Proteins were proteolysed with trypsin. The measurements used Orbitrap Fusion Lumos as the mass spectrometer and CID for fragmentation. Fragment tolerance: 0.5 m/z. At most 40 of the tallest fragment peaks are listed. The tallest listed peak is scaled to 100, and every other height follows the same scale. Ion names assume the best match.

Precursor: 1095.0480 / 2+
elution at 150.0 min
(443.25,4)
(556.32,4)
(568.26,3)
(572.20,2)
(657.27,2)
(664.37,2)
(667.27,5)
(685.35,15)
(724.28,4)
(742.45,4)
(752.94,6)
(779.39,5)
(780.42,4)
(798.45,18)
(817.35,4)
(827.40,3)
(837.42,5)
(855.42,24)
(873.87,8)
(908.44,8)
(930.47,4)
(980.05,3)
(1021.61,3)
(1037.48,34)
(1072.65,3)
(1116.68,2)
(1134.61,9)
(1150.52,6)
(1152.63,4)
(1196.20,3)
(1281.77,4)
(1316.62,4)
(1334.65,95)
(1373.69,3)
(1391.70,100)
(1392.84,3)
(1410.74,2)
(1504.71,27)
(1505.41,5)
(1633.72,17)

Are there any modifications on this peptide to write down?
Yes, list carbamidomethylation on C15 and a TMT 6/10/11-plex tag on K17.

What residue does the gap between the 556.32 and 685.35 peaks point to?
The spacing comes out at 129.03. That corresponds to glutamate (E), residue mass 129.04.

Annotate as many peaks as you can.
y10 1391.70, y9 1334.65, y6 1037.48, y11 1504.71, b8 855.42, b7 798.45, y12 1633.72, b6 685.35, b11-H2O 1134.61, y13²⁺ 873.87, y5 908.44, y7 1150.52, y11²⁺ 752.94, b8-H2O 837.42, y4 779.39, b6-H2O 667.27, y12²⁺ 817.35, y9-H2O 1316.62, b5 556.32, b12 1281.77, b4 443.25, y14²⁺ 930.47, b11 1152.63, y10-H2O 1373.69, b10-H2O 1021.61, a8 827.40, y15²⁺ 980.05, y3 664.37, b13 1410.74, a6 657.27

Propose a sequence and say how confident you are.
* DDVLLELGPSIEEDC[Carbamidomethyl]QK[TMT6plex] - 0.99

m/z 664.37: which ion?
The annotation at m/z 664.37 is y3, which stands for the last 3 residues (CQK), charge 1+.

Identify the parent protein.
Myeloid differentiation primary response protein MyD88 (MYD88, Q99836), residues 99 to 115.